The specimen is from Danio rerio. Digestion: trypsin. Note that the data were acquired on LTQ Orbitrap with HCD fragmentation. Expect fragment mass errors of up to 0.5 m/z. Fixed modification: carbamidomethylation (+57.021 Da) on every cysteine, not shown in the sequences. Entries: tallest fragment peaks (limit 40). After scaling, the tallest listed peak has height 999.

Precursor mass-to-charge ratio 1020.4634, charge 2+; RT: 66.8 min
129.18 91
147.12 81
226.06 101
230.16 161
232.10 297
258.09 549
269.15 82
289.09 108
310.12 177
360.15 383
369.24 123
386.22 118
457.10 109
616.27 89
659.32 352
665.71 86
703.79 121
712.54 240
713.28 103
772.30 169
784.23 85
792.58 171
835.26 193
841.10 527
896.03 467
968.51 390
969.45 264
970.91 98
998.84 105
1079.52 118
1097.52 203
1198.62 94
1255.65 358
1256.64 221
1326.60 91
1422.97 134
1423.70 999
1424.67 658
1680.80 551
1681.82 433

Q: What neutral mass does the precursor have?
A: 2038.912 Da, found by subtracting 1.00728 from the m/z and multiplying the difference by 2.

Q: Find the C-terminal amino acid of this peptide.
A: Lysine (K)

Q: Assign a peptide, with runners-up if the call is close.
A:
* ACQPCPAGTEPVLGYEYK, 0.99

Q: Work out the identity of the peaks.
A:
m/z 129.18: y1-H2O
m/z 147.12: y1
m/z 232.10: b2
m/z 310.12: y2
m/z 360.15: b3
m/z 457.10: b4
m/z 659.32: y5
m/z 712.54: y13 2+
m/z 772.30: y6
m/z 792.58: y14 2+
m/z 841.10: y15 2+
m/z 896.03: y16-H2O 2+
m/z 968.51: y8
m/z 969.45: y8 isotope
m/z 1079.52: y9-H2O
m/z 1097.52: y9
m/z 1198.62: y10
m/z 1255.65: y11
m/z 1256.64: y11 isotope
m/z 1326.60: y12
m/z 1423.70: y13
m/z 1424.67: y13 isotope
m/z 1680.80: y15
m/z 1681.82: y15 isotope